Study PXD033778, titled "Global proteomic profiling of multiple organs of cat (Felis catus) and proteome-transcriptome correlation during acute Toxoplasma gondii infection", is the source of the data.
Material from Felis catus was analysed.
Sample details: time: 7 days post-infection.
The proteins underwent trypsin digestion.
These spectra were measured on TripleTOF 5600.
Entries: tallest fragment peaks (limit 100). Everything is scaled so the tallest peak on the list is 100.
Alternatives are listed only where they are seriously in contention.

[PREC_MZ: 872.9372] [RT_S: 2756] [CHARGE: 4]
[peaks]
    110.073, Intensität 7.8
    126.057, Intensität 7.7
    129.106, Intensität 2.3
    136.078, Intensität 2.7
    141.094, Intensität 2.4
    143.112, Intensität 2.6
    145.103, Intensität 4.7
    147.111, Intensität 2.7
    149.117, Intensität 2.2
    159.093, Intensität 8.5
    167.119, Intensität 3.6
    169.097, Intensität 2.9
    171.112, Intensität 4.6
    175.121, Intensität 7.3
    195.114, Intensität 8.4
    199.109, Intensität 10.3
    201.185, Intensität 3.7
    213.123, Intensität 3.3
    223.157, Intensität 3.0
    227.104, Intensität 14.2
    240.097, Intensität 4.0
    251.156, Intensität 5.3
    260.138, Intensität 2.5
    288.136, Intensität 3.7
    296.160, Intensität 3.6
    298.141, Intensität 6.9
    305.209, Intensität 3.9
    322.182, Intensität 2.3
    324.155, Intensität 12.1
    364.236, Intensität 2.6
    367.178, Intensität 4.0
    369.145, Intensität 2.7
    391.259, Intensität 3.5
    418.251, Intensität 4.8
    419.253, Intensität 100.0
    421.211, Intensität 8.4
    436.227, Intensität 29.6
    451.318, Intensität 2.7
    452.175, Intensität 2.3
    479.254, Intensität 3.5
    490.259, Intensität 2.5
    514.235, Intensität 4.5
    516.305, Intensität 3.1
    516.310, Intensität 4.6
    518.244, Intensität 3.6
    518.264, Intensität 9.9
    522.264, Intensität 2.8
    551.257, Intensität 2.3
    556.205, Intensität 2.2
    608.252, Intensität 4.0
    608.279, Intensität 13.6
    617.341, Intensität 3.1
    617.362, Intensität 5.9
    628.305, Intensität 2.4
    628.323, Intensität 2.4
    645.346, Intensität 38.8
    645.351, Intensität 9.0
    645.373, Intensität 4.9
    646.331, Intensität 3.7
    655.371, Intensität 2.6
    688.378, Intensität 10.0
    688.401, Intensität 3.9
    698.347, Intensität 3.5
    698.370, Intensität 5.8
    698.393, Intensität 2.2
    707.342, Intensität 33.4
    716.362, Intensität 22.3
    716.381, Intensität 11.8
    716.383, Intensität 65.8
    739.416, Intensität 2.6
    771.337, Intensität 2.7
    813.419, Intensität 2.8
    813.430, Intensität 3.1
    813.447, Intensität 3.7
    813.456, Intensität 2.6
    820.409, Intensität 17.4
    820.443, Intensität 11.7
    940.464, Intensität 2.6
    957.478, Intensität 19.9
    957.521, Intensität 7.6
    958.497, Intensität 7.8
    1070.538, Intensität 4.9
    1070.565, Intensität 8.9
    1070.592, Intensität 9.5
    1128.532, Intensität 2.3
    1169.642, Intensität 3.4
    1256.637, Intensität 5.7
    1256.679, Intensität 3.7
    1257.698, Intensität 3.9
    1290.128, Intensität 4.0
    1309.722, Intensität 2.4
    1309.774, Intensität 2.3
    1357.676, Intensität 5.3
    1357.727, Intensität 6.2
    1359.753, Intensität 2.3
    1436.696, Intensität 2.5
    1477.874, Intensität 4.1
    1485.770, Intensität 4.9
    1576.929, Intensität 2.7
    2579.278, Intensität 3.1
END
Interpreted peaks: {"y1 +R": 175.121, "y2 +F": 322.182, "y3 +N": 436.227, "y4 +D": 551.257, "y5 +G": 608.279, "y6 +V": 707.342, "y7 +L": 820.443, "y8 +H": 957.478, "y8(2+)": 479.254, "y9 +L": 1070.565, "y10 +V": 1169.642, "y11 +S": 1256.679, "y12 +T": 1357.727, "y13 +Q": 1485.770, "y22": 2579.278, "y22(2+)": 1290.128, "b1 +[iTRAQ8plex]-N": 419.253, "b2 +P": 516.310, "b3 +E": 645.351, "b4 +A": 716.383, "b5 +P": 813.447, "y8-NH3": 940.464, "b3-NH3": 628.323, "b4-H2O": 698.370, "a1": 391.259, "a3": 617.362, "internal PP-CO": 167.119, "internal AP": 169.097, "internal PT-CO": 171.112, "internal PP": 195.114, "internal PT": 199.109, "internal PE": 227.104, "internal TW-CO": 260.138, "internal TW": 288.136, "internal PEA": 298.141, "internal PPE": 324.155, "internal LHL": 364.236, "internal PPPE": 421.211, "internal PPPPE": 518.264, "immonium H": 110.073, "immonium W": 159.093}
Hits: {"[iTRAQ8plex]-NPEAPPPPEPTWEEQQTSVLHLVGDNFR": "very high, 99%"}
Modifications: an iTRAQ 8-plex tag on the N-terminus | Chemical formula: C149[13C]7H234N41[15N]O49 | Theoretical neutral mass: 3487.7315 Da | Mass error: -3.4 ppm | Explained intensity: 61% | Cleavages seen: 19 of 27 | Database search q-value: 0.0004 | From protein: Thioredoxin domain-containing protein (PDIA5, A0ABI7XN70) | Residues: 383-410 | Species: Felis catus | Observed mass: 3487.720 Da | Order not fixed by the main ion series: P7-Q15